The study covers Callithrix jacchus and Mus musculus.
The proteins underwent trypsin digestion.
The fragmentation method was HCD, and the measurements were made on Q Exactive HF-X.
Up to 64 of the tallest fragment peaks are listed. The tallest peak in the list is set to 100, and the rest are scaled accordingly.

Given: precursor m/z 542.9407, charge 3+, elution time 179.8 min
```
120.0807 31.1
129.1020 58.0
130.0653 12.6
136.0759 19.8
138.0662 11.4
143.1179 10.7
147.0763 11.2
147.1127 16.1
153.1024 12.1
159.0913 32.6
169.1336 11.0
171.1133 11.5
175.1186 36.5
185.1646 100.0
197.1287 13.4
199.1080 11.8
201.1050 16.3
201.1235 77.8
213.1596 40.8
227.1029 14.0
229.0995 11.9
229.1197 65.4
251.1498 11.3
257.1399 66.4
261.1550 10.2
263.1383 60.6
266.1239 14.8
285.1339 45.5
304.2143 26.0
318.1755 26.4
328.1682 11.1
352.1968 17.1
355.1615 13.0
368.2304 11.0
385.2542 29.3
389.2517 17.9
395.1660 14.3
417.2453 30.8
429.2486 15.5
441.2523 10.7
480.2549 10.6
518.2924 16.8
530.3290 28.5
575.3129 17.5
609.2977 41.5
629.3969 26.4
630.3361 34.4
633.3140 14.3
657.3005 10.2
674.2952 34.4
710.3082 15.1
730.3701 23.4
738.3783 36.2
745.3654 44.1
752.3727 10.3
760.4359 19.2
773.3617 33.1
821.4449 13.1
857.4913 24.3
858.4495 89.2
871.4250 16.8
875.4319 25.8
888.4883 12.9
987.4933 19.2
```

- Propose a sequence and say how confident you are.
  HFPEAGIHYADLTR [99%]

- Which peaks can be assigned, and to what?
  y1 (175.1186), y3 (389.2517), y5 (575.3129), y6 (738.3783), y7 (875.4319), y13++ (745.3654), b2 (285.1339), b7 (752.3727), b8-H2O (871.4250), a2 (257.1399), PEAG internal (355.1615), F immonium (120.0807), Y immonium (136.0759)

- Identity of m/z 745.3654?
  You are looking at y13++ at m/z 745.3654, which corresponds to the last 13 residues (FPEAGIHYADLTR), charge 2+.

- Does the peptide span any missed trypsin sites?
  There are none.

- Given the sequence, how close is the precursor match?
  Since the calculated m/z is 542.9390, the error works out to +3.2 ppm.

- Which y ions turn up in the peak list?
  y1, y3, y5, y6, y7 and y13.